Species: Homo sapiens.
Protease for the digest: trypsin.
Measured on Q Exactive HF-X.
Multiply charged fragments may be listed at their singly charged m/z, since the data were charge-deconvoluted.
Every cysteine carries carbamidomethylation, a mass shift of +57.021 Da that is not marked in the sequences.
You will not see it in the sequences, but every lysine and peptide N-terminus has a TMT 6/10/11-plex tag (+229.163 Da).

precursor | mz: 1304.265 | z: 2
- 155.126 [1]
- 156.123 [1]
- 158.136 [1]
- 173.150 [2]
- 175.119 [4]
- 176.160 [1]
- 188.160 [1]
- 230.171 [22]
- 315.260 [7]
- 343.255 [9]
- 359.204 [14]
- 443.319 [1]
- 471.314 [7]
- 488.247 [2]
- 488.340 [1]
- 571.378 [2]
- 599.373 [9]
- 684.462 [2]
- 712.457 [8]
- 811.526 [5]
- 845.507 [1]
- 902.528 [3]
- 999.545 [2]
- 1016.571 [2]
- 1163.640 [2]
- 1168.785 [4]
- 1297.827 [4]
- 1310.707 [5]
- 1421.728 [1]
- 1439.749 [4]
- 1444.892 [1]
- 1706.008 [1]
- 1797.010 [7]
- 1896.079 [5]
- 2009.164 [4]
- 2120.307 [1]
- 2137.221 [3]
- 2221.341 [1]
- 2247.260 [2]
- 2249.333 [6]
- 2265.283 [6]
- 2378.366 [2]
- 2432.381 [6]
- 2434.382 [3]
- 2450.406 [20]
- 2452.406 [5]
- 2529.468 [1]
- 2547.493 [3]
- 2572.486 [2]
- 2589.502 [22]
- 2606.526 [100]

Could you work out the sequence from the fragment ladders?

The precursor sits at m/z 1304.265 with charge 2+, so the neutral mass is 2606.515 Da.

From the C-terminus, the y series, with water plus one proton (19.018) as its origin:
y1 175.119: +156.101 = R
y3 359.204: +184.085 = possibly P + S
y4 488.247: +129.043 = E
y5 845.507: +357.260 = K(+229.16)
y6 902.528: +57.021 = G
y7 1016.571: +114.043 = N
y8 1163.640: +147.069 = F
y9 1310.707: +147.067 = F
y10 1439.749: +129.042 = E
y11 1797.010: +357.261 = K(+229.16)
y12 1896.079: +99.069 = V
y13 2009.164: +113.085 = L/I
y14 2137.221: +128.057 = Q
y15 2265.283: +128.062 = Q
Final y -> MH+: 342.24 = L/I with the terminal +229.16

b series from the N-terminal end, starting value H+ (1.007):
b1 343.255: +342.248 = L/I with the terminal +229.16
b2 471.314: +128.059 = Q
b3 599.373: +128.059 = Q
b4 712.457: +113.084 = L/I
b5 811.526: +99.069 = V
b6 1168.785: +357.259 = K(+229.16)
b7 1297.827: +129.042 = E
b8 1444.892: +147.065 = F
b10 1706.008: +261.116 = possibly F + N
b(n) 2249.333: +543.325 = possibly K(+229.16) + W
From the end of the b ladder to the whole peptide (MH+, less water): 340.18 = a gap, left open

So far the sequence reads LQQLVKEFFNGKE{184.085}R, with masses in place of the unread parts. I and L are not distinguished.

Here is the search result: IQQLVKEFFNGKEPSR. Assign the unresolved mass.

184.085 Da is PS, whose residues add up to 184.085.
Peptide mass: 2606.515 Da (calculated).

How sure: 0.99
Peak identities: 175.119: y1, 230.171: intact tag, 315.260: a1, 343.255: b1, 359.204: y3, 443.319: a2, 471.314: b2, 488.247: y4, 571.378: a3, 599.373: b3, 684.462: a4, 712.457: b4, 811.526: b5, 845.507: y5, 902.528: y6, 999.545: y7-NH3, 1016.571: y7, 1163.640: y8, 1168.785: b6, 1297.827: b7, 1310.707: y9, 1439.749: y10, 1444.892: b8, 1706.008: b10, 1797.010: y11, 1896.079: y12, 2009.164: y13, 2137.221: y14, 2221.341: a13, 2247.260: y15-H2O, 2249.333: b13, 2265.283: y15